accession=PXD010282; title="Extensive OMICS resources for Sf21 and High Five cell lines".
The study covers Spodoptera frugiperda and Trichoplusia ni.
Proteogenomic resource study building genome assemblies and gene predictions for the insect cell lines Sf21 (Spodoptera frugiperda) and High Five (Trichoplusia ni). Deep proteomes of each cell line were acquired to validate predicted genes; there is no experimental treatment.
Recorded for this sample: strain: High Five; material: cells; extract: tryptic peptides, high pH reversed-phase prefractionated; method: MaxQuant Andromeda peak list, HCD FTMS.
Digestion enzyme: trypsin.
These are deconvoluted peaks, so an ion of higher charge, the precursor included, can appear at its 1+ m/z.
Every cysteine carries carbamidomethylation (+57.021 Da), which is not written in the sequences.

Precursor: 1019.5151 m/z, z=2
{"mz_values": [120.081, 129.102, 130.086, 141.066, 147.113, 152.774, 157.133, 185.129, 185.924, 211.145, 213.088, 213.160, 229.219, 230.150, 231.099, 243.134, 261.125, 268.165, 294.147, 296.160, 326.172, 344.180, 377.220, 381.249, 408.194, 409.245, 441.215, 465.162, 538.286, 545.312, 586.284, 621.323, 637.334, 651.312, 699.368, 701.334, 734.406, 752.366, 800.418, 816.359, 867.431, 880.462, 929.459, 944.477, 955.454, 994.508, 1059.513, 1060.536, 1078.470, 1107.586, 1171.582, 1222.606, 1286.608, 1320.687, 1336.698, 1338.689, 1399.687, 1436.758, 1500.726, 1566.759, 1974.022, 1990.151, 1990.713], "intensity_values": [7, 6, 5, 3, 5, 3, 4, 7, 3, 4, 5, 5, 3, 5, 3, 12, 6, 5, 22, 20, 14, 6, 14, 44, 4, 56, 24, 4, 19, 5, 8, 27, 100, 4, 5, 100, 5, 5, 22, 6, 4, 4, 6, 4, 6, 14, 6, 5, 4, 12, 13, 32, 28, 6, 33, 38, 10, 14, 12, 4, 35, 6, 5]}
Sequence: [Gln->pyro-Glu]-QLALETIDLNKDPYFM[Oxidation]K 99%
Formula: C93H144N20O29S
Theoretical neutral mass: 2037.0129 Da
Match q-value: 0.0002
Stretches of unproven order: Q1-A3, L9-K11, P13-Y14
Explained peaks: imm F (120.08); y1-H2O (129.10); y1-NH3 (130.09); y1 (147.11); internal-LA-CO (157.13); internal-LA (185.13); internal-DP (213.09); y2-CH4SO (230.15); internal-ET (231.10); internal-LE (243.13); internal-PY (261.13); a3 (268.17); y2 (294.15); b3 (296.16); internal-LET-H2O (326.17); internal-LET (344.18); y3-CH4SO (377.22); a4 (381.25); internal-PYF (408.19); b4 (409.25); y3 (441.22); b5 (538.29); b6-H2O (621.32); y5-CH4SO (637.33); y5 (701.33); b7-H2O (734.41); y6 (816.36); y9-CH4SO (1107.59); y9 (1171.58); y10-CH4SO (1222.61); y10 (1286.61); y11 (1399.69); y12 (1500.73)